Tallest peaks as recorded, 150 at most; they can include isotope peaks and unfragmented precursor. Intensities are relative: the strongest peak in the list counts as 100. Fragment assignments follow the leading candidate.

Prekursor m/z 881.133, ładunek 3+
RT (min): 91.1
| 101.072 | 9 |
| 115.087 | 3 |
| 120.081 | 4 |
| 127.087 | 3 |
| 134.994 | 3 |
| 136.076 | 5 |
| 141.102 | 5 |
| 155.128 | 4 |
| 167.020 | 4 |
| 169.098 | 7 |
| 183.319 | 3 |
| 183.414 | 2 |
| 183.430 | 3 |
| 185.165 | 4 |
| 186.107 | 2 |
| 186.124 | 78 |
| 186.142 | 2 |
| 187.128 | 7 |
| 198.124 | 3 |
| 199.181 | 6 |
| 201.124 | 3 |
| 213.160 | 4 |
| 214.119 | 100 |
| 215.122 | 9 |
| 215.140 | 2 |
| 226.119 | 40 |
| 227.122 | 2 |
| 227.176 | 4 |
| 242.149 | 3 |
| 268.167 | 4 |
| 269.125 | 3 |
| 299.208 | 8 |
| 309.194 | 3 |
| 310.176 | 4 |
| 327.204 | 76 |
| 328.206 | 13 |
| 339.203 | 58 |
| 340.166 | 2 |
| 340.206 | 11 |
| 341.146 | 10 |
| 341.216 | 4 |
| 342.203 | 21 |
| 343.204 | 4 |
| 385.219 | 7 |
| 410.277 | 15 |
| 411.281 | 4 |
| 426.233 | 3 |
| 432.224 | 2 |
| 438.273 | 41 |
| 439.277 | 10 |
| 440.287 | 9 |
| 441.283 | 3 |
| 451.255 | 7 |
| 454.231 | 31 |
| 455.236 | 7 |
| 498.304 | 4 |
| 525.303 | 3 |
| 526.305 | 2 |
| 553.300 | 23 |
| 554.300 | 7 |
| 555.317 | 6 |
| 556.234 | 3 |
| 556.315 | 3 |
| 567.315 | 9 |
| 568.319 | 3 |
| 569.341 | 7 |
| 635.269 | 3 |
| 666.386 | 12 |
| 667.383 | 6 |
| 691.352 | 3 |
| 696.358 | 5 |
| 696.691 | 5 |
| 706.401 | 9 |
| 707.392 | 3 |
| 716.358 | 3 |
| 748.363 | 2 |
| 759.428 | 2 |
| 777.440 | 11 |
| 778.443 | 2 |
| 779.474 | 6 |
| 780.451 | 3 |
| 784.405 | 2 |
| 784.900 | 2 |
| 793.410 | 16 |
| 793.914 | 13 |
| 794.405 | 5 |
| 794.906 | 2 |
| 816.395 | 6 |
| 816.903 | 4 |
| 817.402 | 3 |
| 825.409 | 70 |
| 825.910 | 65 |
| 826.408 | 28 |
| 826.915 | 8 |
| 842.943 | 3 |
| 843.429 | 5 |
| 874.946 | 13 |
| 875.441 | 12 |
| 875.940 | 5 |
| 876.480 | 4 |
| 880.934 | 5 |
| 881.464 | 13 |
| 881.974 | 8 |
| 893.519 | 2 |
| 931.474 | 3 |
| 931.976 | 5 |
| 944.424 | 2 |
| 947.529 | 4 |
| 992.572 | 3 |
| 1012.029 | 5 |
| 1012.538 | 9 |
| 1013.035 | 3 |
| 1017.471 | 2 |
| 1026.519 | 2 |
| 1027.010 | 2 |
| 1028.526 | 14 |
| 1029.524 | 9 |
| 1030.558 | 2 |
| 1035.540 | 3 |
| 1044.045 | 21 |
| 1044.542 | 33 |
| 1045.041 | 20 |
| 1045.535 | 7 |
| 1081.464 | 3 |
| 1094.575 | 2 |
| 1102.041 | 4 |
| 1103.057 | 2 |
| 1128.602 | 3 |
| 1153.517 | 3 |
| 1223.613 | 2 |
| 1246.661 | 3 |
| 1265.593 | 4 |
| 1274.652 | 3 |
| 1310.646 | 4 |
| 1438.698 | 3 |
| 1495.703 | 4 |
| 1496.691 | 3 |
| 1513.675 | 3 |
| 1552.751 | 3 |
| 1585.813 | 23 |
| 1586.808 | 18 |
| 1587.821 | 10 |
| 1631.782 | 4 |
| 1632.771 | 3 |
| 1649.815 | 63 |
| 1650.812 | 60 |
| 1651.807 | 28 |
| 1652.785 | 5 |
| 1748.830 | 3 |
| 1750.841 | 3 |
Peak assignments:
mz,ion
155.128,y1+
385.219,y3+
498.304,y4+
569.341,y5+
706.401,y6+
777.440,y7+
947.529,y9+
1094.575,y10+
1223.613,y11+
1310.646,y12+
691.352,y13++
1438.698,y14+
1495.703,y15+
748.363,y15++
1552.751,y16+
1649.815,y17+
825.409,y17++
874.946,y18++
931.474,y19++
1044.045,y21++
214.119,b2+
327.204,b3+
440.287,b4+
555.317,b5+
893.519,b8+
992.572,b9+
759.428,y7-H2O+
1246.661,y12-CH4SO+
1585.813,y17-CH4SO+
1631.782,y17-H2O+
793.410,y17-CH4SO++
816.395,y17-H2O++
842.943,y18-CH4SO++
1035.540,y21-NH3++
309.194,b3-H2O+
310.176,b3-NH3+
876.480,b8-NH3+
1748.830,b18-NH3+
1028.526,b21-NH3++
186.124,a2+
299.208,a3+
185.165,internal-VL-CO
198.124,internal-PQ-CO
199.181,internal-LL-CO
213.160,internal-VL
215.140,internal-LT
226.119,internal-PQ
227.176,internal-LL
242.149,internal-QL
269.125,internal-PGGG
339.203,internal-PQL
341.146,internal-DPQ
342.203,internal-LLD
438.273,internal-PQLV
454.231,internal-LDPQ
101.072,imm(Q)
187.128,a2+ 13C
215.122,b2+ 13C
227.122,internal-PQ 13C
328.206,b3+ 13C
340.206,internal-PQL 13C
343.204,internal-LLD 13C
439.277,internal-PQLV 13C
455.236,internal-LDPQ 13C
556.315,b5+ 13C
778.443,y7+ 13C
793.914,y17-CH4SO++ 13C
816.903,y17-H2O++ 13C
817.402,y17-H2O++ 13C2
825.910,y17++ 13C
826.408,y17++ 13C2
826.915,y17++ 13C3
875.441,y18++ 13C
875.940,y18++ 13C2
931.976,y19++ 13C
1044.542,y21++ 13C
1045.041,y21++ 13C2
1045.535,y21++ 13C3
1586.808,y17-CH4SO+ 13C
1587.821,y17-CH4SO+ 13C2
1650.812,y17+ 13C
1651.807,y17+ 13C2
Candidate sequences:
- NVLLDPQLVPGGGASEM[+15.9949]AVAHALTEK[+8.0142], 99%
Modified residues: oxidation on M17 and a heavy SILAC label on K26 | Formula: C108[13C]6H189N29[15N]2O38S | Matched intensity: 80% | Backbone bonds with an ion: 21 of 25 | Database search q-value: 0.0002 | Protein: T-complex protein 1 subunit gamma (CCT3, P49368) | Taxon: Homo sapiens | Order taken from the database: N1-V2, P6-Q7, A18-V19, T24-E25

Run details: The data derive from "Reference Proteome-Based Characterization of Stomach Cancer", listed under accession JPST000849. Taxon: Homo sapiens. Recorded for this sample: strain: SNU-16; material: cells; health: stomach cancer; fraction: fraction 6. Peptides were generated by digestion with trypsin. The spectra come from Q Exactive, and fragmentation was by HCD.